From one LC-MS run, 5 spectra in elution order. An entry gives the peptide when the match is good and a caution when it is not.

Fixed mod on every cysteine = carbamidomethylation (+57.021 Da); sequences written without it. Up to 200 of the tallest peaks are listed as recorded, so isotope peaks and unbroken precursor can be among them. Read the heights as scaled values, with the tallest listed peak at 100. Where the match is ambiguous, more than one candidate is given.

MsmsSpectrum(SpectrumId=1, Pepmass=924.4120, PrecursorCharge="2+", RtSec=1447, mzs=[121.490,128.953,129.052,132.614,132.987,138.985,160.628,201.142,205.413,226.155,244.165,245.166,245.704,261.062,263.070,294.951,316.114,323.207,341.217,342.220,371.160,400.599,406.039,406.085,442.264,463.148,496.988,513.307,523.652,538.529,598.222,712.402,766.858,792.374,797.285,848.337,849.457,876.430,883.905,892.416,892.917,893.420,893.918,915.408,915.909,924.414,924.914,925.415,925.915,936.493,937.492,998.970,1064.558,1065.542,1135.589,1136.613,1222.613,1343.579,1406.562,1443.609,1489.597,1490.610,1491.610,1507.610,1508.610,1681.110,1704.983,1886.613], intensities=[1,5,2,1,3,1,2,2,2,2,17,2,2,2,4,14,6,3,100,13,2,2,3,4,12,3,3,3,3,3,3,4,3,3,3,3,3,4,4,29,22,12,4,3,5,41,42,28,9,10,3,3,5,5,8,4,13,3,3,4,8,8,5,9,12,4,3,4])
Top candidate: AEDM(ox)YSAQSHQAATPPK
Confidence: confident
Chemical formula: C77H118N22O29S | Precursor error: -3.3 ppm | Protein: G-protein coupled receptor family C group 5 member C (GPRC5C, Q9NQ84) | Taxon: Homo sapiens | Neutral mass: 1846.809 Da
Marked peaks: y2+ 244.165, y3+ 341.217, y4+ 442.264, y5+ 513.307, y7+ 712.402, y8+ 849.457, y9+ 936.493, y10+ 1064.558, y11+ 1135.589, y12+ 1222.613, y14++ 766.858, b3+ 316.114, b4+ 463.148, b13+ 1406.562, b14+ 1507.610, y2-H2O+ 226.155, y3-H2O+ 323.207, b8-CH4SO+ 848.337, b14-CH4SO+ 1443.609, b14-H2O+ 1489.597, prec-CH4SO++ 892.416, prec-H2O++ 915.408, prec-NH3++ 915.909, prec++ 924.414, internal-DM(ox) 263.070, y2+ M+1 245.166, y3+ M+1 342.220, prec-CH4SO++ M+1 892.917, prec-CH4SO++ M+2 893.420, prec-CH4SO++ M+3 893.918, prec++ M+1 924.914, prec++ M+2 925.415, prec++ M+3 925.915, y9+ M+1 937.492, b14-H2O+ M+1 1490.610, b14-H2O+ M+2 1491.610, b14+ M+1 1508.610

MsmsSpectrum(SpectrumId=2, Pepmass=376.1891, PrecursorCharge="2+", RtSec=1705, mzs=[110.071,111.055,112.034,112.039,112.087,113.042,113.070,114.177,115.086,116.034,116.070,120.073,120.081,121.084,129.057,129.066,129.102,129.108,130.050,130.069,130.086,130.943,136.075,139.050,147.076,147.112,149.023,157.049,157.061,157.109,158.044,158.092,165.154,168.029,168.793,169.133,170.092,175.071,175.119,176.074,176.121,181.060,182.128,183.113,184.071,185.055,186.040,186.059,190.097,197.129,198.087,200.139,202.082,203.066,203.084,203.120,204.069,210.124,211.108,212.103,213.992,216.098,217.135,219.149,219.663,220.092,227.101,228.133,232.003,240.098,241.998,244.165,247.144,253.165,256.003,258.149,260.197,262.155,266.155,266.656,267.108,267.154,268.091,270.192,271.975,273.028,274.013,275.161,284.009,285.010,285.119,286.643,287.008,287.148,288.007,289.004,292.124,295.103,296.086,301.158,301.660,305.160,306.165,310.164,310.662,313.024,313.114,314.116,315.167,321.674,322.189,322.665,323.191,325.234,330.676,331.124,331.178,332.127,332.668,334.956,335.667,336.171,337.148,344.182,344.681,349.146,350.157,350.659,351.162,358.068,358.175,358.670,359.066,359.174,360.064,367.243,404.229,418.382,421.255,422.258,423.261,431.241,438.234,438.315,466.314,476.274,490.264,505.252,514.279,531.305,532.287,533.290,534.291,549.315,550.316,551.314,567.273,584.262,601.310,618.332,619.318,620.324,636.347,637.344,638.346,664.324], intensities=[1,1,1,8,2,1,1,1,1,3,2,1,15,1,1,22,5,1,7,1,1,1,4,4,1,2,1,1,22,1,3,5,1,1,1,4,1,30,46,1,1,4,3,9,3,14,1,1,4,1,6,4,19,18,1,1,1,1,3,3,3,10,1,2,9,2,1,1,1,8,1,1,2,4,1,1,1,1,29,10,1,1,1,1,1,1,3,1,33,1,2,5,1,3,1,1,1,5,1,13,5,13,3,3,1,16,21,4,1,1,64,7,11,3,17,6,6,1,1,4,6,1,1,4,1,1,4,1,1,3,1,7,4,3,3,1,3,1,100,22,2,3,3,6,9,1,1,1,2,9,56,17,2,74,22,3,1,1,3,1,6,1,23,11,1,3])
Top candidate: N(deam)SQVFR
Confidence: confident
Chemical formula: C32H50N10O11 | Precursor error: -3.2 ppm | Protein: G-protein coupled receptor family C group 5 member C (GPRC5C, Q9NQ84) | Taxon: Homo sapiens | Neutral mass: 750.364 Da
Marked peaks: y1+ 175.119, y2+ 322.189, y3+ 421.255, y4+ 549.315, y4++ 275.161, y5+ 636.347, b2+ 203.066, b3+ 331.124, y1-H2O+ 157.109, y1-NH3+ 158.092, y2-NH3+ 305.160, y3-NH3+ 404.229, y4-H2O+ 531.305, y4-NH3+ 532.287, y5-H2O+ 618.332, y5-NH3+ 619.318, y5-NH3++ 310.164, b2-H2O+ 185.055, b2-NH3+ 186.040, b3-H2O+ 313.114, a2+ 175.071, internal-SQ-H2O 198.087, internal-QV-CO 200.139, internal-SQ 216.098, internal-VF-CO 219.149, internal-QV 228.133, internal-VF 247.144, internal-SQV 315.167, imm. R-NH3 112.087, imm. F 120.081, imm. F M+1 121.084, a2+ M+1 176.074, y1+ M+1 176.121, b2-H2O+ M+1 186.059, b2+ M+1 204.069, y2-NH3+ M+1 306.165, y5-NH3++ M+1 310.662, b3-H2O+ M+1 314.116, y2+ M+1 323.191, b3+ M+1 332.127, y3+ M+1 422.258, y3+ M+2 423.261, y4-NH3+ M+1 533.290, y4-NH3+ M+2 534.291, y4+ M+1 550.316, y4+ M+2 551.314, y5-NH3+ M+1 620.324, y5+ M+1 637.344, y5+ M+2 638.346

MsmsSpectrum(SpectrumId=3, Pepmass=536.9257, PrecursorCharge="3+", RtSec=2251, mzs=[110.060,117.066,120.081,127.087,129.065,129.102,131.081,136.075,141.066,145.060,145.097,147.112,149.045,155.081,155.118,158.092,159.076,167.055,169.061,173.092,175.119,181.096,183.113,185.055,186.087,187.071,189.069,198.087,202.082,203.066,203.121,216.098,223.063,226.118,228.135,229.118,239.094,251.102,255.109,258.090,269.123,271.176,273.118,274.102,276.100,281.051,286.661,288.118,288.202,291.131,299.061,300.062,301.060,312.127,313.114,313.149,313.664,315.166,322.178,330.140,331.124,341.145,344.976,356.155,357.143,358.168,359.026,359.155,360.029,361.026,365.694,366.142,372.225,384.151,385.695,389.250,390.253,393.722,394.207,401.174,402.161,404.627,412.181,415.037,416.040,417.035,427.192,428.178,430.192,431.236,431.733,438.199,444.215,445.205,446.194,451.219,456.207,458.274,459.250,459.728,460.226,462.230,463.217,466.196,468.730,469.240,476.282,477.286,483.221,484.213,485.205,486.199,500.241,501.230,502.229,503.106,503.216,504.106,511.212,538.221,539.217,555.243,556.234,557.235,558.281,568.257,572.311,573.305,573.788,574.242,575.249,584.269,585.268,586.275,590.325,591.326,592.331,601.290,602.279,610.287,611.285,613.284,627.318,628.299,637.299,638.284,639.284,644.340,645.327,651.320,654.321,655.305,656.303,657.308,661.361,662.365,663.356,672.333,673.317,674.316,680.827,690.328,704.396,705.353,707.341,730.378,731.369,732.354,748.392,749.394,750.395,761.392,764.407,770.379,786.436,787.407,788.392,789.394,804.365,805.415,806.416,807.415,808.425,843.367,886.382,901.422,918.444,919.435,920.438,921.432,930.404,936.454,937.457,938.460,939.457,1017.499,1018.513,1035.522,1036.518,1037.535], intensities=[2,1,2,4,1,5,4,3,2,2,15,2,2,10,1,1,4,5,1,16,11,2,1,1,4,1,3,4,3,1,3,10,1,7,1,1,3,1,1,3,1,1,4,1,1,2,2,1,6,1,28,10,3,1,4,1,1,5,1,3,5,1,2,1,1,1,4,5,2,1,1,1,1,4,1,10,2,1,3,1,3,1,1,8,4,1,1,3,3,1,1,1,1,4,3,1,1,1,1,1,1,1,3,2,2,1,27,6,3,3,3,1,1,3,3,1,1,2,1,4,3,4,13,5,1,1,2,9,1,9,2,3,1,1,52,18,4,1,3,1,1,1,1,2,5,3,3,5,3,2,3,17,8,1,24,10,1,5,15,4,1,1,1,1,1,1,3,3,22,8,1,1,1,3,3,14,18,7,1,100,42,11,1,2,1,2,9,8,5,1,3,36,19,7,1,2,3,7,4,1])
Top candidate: ATANSQ(deam)VMGSANSTLR
Confidence: tentative
Other contenders: ATAN(deam)SQVMGSANSTLR - tentative
Too few site-determining ions to place the modification firmly.
Protein: G-protein coupled receptor family C group 5 member C (GPRC5C, Q9NQ84) | Taxon: Homo sapiens | Neutral mass: 1607.755 Da
Marked peaks, assuming the first: y1+ 175.119, y2+ 288.202, y3+ 389.250, y4+ 476.282, y5+ 590.325, y6+ 661.361, y7+ 748.392, y8+ 805.415, y9+ 936.454, y9++ 468.730, y10+ 1035.522, b2+ 173.092, b4+ 358.168, b5+ 445.205, b6+ 574.242, b7+ 673.317, y1-NH3+ 158.092, y2-NH3+ 271.176, y3-NH3+ 372.225, y4-H2O+ 458.274, y5-H2O+ 572.311, y5-H2O++ 286.661, y6-NH3+ 644.340, y6-H2O++ 322.178, y7-H2O+ 730.378, y7-NH3+ 731.369, y7-H2O++ 365.694, y8-H2O+ 787.407, y8-NH3+ 788.392, y8-H2O++ 394.207, y9-H2O+ 918.444, y9-NH3+ 919.435, y9-H2O++ 459.728, b2-H2O+ 155.081, b3-H2O+ 226.118, b4-NH3+ 341.145, b5-H2O+ 427.192, b5-NH3+ 428.178, b6-H2O+ 556.234, b7-H2O+ 655.305, b9-H2O+ 843.367, b10-H2O+ 930.404, a2+ 145.097, internal-GS-CO 117.066, internal-SA-CO 131.081, internal-SA-H2O 141.066, internal-GS 145.060, internal-SA 159.076, internal-AN 186.087, internal-MG 189.069, internal-GSA-H2O 198.087, internal-NS 202.082, internal-GSA 216.098, internal-Q(deam)V 229.118, internal-ANS-H2O 255.109, internal-MGS-H2O 258.090, internal-ANS 273.118, internal-MGS 276.100, internal-NSQ(deam)-H2O 313.114, internal-GSAN 330.140, internal-NSQ(deam) 331.124, internal-ANSQ(deam) 402.161, internal-NSQ(deam)V 430.192, y3+ M+1 390.253, y9-H2O++ M+1 460.226, y4+ M+1 477.286, b6-H2O+ M+1 557.235, b6+ M+1 575.249, y5+ M+1 591.326, y5+ M+2 592.331, b7-H2O+ M+1 656.303, b7-H2O+ M+2 657.308, y6+ M+1 662.365, b7+ M+1 674.316, y7+ M+1 749.394, y7+ M+2 750.395, y8-NH3+ M+1 789.394, y8+ M+1 806.416, y8+ M+2 807.415, y8+ M+3 808.425, y9-NH3+ M+1 920.438, y9+ M+1 937.457, y9+ M+2 938.460, y9+ M+3 939.457, y10+ M+1 1036.518

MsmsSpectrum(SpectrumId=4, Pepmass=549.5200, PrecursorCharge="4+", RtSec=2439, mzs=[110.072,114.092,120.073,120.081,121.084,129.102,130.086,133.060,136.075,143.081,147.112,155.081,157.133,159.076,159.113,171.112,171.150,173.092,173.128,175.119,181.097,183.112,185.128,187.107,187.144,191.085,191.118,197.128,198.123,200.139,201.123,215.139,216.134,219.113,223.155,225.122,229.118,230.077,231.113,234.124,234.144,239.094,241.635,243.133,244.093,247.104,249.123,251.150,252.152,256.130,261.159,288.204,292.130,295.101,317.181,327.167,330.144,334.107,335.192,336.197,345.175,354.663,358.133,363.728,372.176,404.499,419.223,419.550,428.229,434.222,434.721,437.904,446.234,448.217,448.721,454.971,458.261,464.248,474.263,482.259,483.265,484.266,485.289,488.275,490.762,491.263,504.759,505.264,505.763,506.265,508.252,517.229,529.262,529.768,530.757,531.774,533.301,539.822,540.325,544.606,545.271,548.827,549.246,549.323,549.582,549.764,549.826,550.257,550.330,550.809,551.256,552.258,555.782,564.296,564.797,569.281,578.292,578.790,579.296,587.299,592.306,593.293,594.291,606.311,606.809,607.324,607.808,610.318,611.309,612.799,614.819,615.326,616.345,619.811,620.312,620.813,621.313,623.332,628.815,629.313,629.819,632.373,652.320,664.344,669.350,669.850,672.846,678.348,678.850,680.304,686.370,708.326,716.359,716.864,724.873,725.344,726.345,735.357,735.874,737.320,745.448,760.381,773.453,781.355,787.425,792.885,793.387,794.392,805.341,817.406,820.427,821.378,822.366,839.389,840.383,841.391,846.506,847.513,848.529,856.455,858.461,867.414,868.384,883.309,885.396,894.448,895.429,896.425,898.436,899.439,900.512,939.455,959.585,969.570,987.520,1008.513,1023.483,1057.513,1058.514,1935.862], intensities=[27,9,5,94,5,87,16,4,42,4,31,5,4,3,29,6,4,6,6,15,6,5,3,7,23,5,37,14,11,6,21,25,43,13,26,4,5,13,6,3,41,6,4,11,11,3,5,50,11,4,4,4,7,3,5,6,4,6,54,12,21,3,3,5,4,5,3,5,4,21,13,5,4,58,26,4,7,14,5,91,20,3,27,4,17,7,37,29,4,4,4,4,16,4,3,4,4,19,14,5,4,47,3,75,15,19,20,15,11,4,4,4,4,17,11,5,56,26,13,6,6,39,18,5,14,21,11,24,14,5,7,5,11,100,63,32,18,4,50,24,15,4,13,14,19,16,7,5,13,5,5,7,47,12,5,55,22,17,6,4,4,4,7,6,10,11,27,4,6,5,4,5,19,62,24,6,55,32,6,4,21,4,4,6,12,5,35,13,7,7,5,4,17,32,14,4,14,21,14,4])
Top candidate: SKEIENGHIFTVNDQFTSK selected as M+1
Confidence: leaning
Other contenders: SKEIENGHIFTVN(deam)DQFTSK - doubtful
Either deamidation, or the instrument picked a heavier isotope.
Protein: Cullin-3 (CUL3, Q13618) | Taxon: Homo sapiens | Neutral mass: 2194.051 Da (M+1 peak)
Marked peaks, assuming the first: y1+ 147.112, y2+ 234.144, y3+ 335.192, y4+ 482.259, y4++ 241.635, y5+ 610.318, y6+ 725.344, y7+ 839.389, b2+ 216.134, b3+ 345.175, b3++ 173.092, b4+ 458.261, b5+ 587.299, b8+ 895.429, b8++ 448.217, b9+ 1008.513, b9++ 504.759, b10++ 578.292, b11++ 628.815, b11+++ 419.550, b12++ 678.348, b14++ 792.885, y1-H2O+ 129.102, y1-NH3+ 130.086, y4-H2O+ 464.248, y5-H2O+ 592.306, y5-NH3+ 593.293, y6-NH3++ 354.663, y7-H2O+ 821.378, y7-NH3+ 822.366, b2-H2O+ 198.123, b3-H2O+ 327.167, b11-H2O++ 619.811, b12-H2O++ 669.350, a3+ 317.181, internal-TV-CO 173.128, internal-TV-H2O 183.112, internal-TV 201.123, internal-EI-CO 215.139, internal-HI-CO 223.155, internal-EI-H2O 225.122, internal-ND 230.077, internal-FT-H2O 231.113, internal-EI 243.133, internal-EN 244.093, internal-FT 249.123, internal-HI 251.150, internal-IF 261.159, internal-NDQ 358.133, internal-EIE 372.176, imm. H 110.072, imm. F 120.081, imm. F M+1 121.084, internal-HI M+1 252.152, y3+ M+1 336.197, b8++ M+1 448.721, y4+ M+1 483.265, y4+ M+2 484.266, b9++ M+1 505.264, b9++ M+2 505.763, b9++ M+3 506.265, b10++ M+1 578.790, b10++ M+2 579.296, y5-NH3+ M+1 594.291, b11-H2O++ M+1 620.312, b11-H2O++ M+2 620.813, b11-H2O++ M+3 621.313, b11++ M+1 629.313, b11++ M+2 629.819, b12-H2O++ M+1 669.850, b12++ M+1 678.850, y6+ M+1 726.345, b14++ M+1 793.387, b8+ M+1 896.425

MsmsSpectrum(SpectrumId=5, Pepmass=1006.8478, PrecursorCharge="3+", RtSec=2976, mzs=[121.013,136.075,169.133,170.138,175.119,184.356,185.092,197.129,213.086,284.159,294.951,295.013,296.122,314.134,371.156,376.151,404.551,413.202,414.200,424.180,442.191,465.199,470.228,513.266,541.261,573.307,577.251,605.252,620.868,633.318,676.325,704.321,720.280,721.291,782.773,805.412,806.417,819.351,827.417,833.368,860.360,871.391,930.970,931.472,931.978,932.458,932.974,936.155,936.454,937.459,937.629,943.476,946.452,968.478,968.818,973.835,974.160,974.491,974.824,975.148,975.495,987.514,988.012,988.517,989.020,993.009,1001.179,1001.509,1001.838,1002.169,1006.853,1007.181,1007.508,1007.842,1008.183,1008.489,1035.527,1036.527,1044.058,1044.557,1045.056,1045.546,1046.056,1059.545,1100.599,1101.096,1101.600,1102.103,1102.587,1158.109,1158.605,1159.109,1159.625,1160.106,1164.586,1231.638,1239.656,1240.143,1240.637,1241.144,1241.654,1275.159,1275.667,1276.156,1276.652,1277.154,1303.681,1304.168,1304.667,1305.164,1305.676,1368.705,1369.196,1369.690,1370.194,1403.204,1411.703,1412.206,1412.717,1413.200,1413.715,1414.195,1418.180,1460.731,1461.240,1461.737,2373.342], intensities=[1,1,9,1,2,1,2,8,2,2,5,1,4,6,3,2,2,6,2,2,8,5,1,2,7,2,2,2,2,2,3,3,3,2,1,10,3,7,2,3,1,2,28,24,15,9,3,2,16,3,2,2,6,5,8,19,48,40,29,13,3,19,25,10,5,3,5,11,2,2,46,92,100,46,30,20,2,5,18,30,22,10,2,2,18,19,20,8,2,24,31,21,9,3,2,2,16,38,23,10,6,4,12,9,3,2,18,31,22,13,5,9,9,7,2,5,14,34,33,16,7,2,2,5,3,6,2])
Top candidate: VPSEGAYDIILPRATANSQVMGSANSTLR
Confidence: confident
Chemical formula: C128H212N38O44S | Precursor error: -0.8 ppm | Protein: G-protein coupled receptor family C group 5 member C (GPRC5C, Q9NQ84) | Taxon: Homo sapiens | Neutral mass: 3017.522 Da
Marked peaks: y1+ 175.119, y8+ 805.412, y9+ 936.454, y10+ 1035.527, y18++ 930.970, y19++ 987.514, y20++ 1044.058, y21++ 1100.599, y22++ 1158.109, y23++ 1239.656, y24++ 1275.159, y25++ 1303.681, y27++ 1411.703, b2+ 197.129, b3+ 284.159, b4+ 413.202, b5+ 470.228, b6+ 541.261, b7+ 704.321, b8+ 819.351, y5-NH3+ 573.307, y27-NH3++ 1403.204, a2+ 169.133, a6+ 513.266, prec-NH3+++ 1001.179, prec+++ 1006.853, internal-PSE-H2O 296.122, internal-PSE 314.134, internal-PSEG 371.156, internal-PSEGA 442.191, internal-PSEGAY 605.252, imm. Y 136.075, a2+ M+1 170.138, y8+ M+1 806.417, y18++ M+1 931.472, y18++ M+2 931.978, y9+ M+1 937.459, y19++ M+1 988.012, y19++ M+2 988.517, y19++ M+3 989.020, prec-NH3+++ M+1 1001.509, prec-NH3+++ M+2 1001.838, prec-NH3+++ M+3 1002.169, prec+++ M+1 1007.181, prec+++ M+2 1007.508, prec+++ M+3 1007.842, y20++ M+1 1044.557, y20++ M+2 1045.056, y21++ M+1 1101.096, y21++ M+2 1101.600, y21++ M+3 1102.103, y22++ M+1 1158.605, y22++ M+2 1159.109, y24++ M+1 1275.667, y27++ M+1 1412.206, y27++ M+2 1412.717

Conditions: Origin (species): Homo sapiens. For digestion, trypsin was used. MS/MS fragmentation: HCD.